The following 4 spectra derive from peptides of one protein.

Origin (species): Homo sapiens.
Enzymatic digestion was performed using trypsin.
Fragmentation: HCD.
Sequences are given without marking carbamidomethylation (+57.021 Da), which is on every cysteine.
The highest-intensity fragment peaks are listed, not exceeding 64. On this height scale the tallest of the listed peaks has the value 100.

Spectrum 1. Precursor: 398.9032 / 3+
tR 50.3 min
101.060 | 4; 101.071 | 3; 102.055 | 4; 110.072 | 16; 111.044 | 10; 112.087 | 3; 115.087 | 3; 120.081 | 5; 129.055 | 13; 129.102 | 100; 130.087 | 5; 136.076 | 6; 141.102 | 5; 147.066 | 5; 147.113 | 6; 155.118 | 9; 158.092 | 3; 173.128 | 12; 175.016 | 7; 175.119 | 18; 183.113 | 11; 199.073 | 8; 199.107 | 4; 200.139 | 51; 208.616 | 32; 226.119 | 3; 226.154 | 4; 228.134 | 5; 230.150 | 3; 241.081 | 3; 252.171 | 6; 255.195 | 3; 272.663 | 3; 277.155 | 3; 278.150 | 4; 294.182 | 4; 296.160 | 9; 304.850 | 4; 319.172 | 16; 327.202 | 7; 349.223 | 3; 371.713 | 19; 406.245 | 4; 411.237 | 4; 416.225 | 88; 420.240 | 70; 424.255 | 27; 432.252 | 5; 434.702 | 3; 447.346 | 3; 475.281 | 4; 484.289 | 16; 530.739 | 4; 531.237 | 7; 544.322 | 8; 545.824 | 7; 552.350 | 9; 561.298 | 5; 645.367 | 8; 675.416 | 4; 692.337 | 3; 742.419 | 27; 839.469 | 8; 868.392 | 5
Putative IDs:
- NIKPPTKPGSR | 0.99
Annotated peaks:
  175.119 y1
  319.172 y3
  416.225 y4
  208.616 y4++
  544.322 y5
  272.663 y5++
  645.367 y6
  742.419 y7
  371.713 y7++
  839.469 y8
  420.240 y8++
  484.289 y9++
  228.134 b2
  158.092 y1-NH3
  411.237 y8-H2O++
  475.281 y9-H2O++
  200.139 a2
  199.107 int. PT
  226.154 int. KP
  230.150 int. TK
  278.150 int. PPT-H2O
  296.160 int. PPT
  327.202 int. PTK
  424.255 int. KPPT
  112.087 Imm-R-NH3

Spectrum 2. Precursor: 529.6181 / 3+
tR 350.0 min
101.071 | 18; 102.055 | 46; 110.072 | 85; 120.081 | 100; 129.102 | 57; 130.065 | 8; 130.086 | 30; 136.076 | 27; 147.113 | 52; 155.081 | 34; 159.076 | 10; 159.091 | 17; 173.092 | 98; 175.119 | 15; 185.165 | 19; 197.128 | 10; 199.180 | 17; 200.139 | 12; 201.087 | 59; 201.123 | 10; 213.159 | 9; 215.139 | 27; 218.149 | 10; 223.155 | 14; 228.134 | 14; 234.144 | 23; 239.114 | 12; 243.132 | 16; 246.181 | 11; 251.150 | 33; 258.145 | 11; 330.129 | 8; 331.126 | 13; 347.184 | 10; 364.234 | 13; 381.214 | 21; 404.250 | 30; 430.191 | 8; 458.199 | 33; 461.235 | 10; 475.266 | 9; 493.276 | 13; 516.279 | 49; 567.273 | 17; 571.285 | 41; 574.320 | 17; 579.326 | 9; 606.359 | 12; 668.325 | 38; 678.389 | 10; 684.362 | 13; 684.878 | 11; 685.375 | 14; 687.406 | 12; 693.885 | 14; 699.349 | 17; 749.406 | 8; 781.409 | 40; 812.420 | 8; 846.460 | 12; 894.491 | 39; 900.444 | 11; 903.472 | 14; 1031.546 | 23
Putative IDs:
- AEELIHLITGEFSK | 0.99
Annotated peaks:
  147.113 y1
  234.144 y2
  381.214 y3
  567.273 y5
  668.325 y6
  781.409 y7
  894.491 y8
  1031.546 y9
  516.279 y9++
  693.885 y12++
  201.087 b2
  330.129 b3
  347.184 b6++
  129.102 y1-H2O
  130.086 y1-NH3
  684.878 y12-H2O++
  685.375 y12-NH3++
  749.406 y13-H2O++
  173.092 a2
  159.076 int. TG
  197.128 int. IT-H2O
  215.139 int. IT
  223.155 int. IH-CO
  243.132 int. EL
  251.150 int. IH
  364.234 int. LIH
  493.276 int. ELIH
  102.055 Imm-E
  110.072 Imm-H
  120.081 Imm-F

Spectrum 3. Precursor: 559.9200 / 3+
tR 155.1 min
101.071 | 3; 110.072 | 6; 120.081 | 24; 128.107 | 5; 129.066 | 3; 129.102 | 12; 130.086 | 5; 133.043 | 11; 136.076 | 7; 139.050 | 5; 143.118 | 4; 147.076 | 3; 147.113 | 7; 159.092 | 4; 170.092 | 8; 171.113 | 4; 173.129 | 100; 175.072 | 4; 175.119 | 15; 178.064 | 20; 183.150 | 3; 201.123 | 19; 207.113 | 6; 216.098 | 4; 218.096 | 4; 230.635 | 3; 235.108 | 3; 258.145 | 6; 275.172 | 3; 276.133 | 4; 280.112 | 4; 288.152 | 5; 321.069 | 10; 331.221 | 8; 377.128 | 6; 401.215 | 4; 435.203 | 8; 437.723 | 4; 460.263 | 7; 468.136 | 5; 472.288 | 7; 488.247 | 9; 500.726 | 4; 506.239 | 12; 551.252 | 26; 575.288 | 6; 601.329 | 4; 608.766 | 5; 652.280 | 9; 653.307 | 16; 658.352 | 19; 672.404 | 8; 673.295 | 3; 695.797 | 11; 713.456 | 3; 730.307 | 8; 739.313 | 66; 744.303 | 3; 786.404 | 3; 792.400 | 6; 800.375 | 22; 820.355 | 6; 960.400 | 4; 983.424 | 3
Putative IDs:
- SLSSSDTYFDDERR | 0.90
Annotated peaks:
  175.119 y1
  331.221 y2
  460.263 y3
  230.635 y3++
  575.288 y4
  500.726 y7++
  551.252 y8++
  608.766 y9++
  652.280 y10++
  695.797 y11++
  739.313 y12++
  201.123 b2
  288.152 b3
  673.295 y5-NH3
  820.355 y6-NH3
  983.424 y7-NH3
  730.307 y12-H2O++
  173.129 a2
  147.076 int. SS-CO
  175.072 int. SS
  377.128 int. SSSD
  120.081 Imm-F
  136.076 Imm-Y

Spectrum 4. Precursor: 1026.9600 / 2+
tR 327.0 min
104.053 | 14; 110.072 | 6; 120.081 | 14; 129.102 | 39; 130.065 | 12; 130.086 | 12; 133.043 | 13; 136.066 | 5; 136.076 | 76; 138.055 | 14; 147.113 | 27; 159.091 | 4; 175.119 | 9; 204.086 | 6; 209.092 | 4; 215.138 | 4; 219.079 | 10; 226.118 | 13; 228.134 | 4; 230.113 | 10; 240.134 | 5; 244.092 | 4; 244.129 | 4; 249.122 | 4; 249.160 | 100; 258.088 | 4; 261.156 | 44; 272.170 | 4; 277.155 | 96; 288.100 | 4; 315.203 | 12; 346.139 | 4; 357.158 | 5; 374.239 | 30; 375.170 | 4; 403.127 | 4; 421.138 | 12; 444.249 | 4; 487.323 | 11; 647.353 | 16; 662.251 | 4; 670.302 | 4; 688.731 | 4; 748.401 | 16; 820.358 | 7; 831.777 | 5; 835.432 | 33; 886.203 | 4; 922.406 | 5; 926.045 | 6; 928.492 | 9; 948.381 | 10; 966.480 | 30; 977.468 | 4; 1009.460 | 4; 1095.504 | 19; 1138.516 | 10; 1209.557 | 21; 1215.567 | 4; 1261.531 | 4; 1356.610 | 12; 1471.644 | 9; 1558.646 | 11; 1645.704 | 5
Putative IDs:
- YLMSSDFNEMSTCIINK | 0.99
Annotated peaks:
  147.113 y1
  261.156 y2
  374.239 y3
  487.323 y4
  647.353 y5
  748.401 y6
  835.432 y7
  966.480 y8
  1209.557 y10
  1471.644 y12
  1645.704 y14
  277.155 b2
  129.102 y1-H2O
  130.086 y1-NH3
  244.129 y2-NH3
  670.302 y11-NH3++
  249.160 a2
  219.079 int. MS
  228.134 int. IN
  244.092 int. NE
  357.158 int. TCI-H2O
  375.170 int. TCI
  421.138 int. MSSD
  104.053 Imm-M
  120.081 Imm-F
  133.043 Imm-C(cam)
  136.076 Imm-Y

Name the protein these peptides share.
Fibrous sheath-interacting protein 2 (FSIP2, Q5CZC0).